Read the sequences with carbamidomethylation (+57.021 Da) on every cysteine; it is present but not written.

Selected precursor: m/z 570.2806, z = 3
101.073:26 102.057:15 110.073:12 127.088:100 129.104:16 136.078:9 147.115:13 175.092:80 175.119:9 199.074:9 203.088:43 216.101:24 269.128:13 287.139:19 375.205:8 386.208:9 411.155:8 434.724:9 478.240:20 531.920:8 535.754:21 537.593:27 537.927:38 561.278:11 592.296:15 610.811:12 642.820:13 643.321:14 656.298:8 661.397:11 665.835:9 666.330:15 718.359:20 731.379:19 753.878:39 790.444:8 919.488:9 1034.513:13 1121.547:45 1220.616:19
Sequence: AMASQVSDEESEGLKK (near certain, 99%)
Modifications: none
Calculated mass: 1707.7985 Da
Mass error: +12.5 ppm
Backbone bonds with an ion: 9 of 15
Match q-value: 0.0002
Observed mass: 1707.820 Da
Residues whose order the peaks leave open: A1-M2, S4-Q5, S11-K15
Annotation:
101.073 26 immonium Q
102.057 15 immonium E
110.073 12 n/a
127.088 100 n/a
129.104 16 y1-H2O
136.078 9 n/a
147.115 13 y1
175.092 80 a2
175.119 9 n/a
199.074 9 n/a
203.088 43 b2
216.101 24 SQ internal
269.128 13 ASQ-H2O internal
287.139 19 ASQ internal
375.205 8 n/a
386.208 9 ASQV internal
411.155 8 n/a
434.724 9 n/a
478.240 20 n/a
531.920 8 n/a
535.754 21 n/a
537.593 27 n/a
537.927 38 n/a
561.278 11 y10(2+)
592.296 15 n/a
610.811 12 y11(2+)
642.820 13 n/a
643.321 14 n/a
656.298 8 n/a
661.397 11 y6
665.835 9 y12-H2O(2+)
666.330 15 y12-NH3(2+)
718.359 20 y13(2+)
731.379 19 n/a
753.878 39 y14(2+)
790.444 8 y7
919.488 9 y8
1034.513 13 y9
1121.547 45 y10
1220.616 19 y11

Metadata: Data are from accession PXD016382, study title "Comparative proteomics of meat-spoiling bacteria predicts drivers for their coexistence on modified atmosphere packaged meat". Conditions of this sample: material: bacterial cells; medium: meat simulation medium; time: exponential growth phase. Protein digestion was performed with trypsin. Run on Q Exactive HF-X, fragmented with HCD.